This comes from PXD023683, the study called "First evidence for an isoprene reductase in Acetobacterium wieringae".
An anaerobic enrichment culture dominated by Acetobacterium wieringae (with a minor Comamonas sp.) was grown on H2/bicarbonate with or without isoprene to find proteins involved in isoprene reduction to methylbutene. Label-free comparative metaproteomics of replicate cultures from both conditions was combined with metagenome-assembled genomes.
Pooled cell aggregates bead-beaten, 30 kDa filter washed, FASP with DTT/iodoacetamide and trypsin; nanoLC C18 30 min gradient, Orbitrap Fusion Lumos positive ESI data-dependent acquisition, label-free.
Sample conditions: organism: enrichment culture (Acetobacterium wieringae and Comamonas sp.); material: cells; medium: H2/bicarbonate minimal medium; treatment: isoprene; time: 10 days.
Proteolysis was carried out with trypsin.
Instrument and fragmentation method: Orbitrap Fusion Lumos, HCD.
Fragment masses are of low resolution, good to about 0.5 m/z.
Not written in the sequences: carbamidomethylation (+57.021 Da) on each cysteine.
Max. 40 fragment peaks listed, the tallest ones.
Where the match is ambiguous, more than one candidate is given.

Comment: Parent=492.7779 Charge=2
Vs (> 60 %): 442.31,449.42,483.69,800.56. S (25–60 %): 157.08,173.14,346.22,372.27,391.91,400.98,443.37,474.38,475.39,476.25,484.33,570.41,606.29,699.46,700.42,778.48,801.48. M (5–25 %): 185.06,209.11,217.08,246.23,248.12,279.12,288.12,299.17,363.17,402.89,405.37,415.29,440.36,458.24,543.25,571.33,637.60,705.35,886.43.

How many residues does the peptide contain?
Number of residues: 9.

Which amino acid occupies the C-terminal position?
Arginine [R].

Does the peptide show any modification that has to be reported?
No, none.

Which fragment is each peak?
288.12 (y2 +LR) | 442.31 (y4 +PG) | 570.41 (y5 +K) | 699.46 (y6 +E) | 800.56 (y7 +T) | 400.98 (y7++) | 449.42 (y8++ +P) | 185.06 (b2 +SP) | 415.29 (b4 +TE) | 543.25 (b5 +K) | 440.36 (y8-H2O++) | 157.08 (a2 or y1-H2O) | 483.69 (prec-H2O++) | 443.37 (y4 iso1) | 700.42 (y6 iso1) | 801.48 (y7 iso1)

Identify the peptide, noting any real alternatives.
SPTEKPGLR - confident, 99%

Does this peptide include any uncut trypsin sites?
No missed sites.

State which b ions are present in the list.
b2, b4 and b5.

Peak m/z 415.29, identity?
The peak at m/z 415.29 comes from b4, that is, the first 4 residues (SPTE), charge 1+.